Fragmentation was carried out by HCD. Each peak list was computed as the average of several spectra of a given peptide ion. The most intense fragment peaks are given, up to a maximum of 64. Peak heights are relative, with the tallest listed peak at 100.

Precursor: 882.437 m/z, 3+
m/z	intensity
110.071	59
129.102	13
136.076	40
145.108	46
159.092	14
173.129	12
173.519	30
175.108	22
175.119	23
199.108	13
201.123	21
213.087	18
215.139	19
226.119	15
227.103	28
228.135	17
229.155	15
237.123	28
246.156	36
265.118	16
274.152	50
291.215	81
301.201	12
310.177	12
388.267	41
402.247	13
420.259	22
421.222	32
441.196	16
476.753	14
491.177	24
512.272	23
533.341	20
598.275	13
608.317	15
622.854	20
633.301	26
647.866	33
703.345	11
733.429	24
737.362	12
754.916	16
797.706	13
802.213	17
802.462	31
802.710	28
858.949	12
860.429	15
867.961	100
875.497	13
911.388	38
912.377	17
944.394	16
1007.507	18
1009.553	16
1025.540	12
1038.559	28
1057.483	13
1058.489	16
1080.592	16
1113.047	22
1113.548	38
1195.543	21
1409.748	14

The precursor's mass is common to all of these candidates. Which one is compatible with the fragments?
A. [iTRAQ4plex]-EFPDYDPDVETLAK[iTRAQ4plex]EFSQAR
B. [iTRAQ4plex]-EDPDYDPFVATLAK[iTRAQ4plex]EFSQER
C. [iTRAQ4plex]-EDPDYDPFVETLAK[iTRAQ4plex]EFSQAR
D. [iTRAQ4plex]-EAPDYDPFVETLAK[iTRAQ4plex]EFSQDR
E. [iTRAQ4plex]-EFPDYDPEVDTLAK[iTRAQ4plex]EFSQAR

The peptide is [iTRAQ4plex]-EFPDYDPEVDTLAK[iTRAQ4plex]EFSQAR (E).

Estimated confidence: very strong
Ion assignments:
- y1, 175.119
- y2, 246.156
- y5, 608.317
- y6, 737.362
- y7, 1009.553
- y8, 1080.592
- y10^2, 647.866
- y11, 1409.748
- y12^2, 754.916
- y14^2, 867.961
- y18^2, 1113.047
- b1, 274.152
- b2, 421.222
- b4, 633.301
- b6, 911.388
- y14-18^2, 858.949
- internal DPEV, 441.196
- internal PDYD, 491.177
- Imm-Y, 136.076
- intact tag, 145.108
- b6 iso1, 912.377
- y18^2 iso1, 1113.548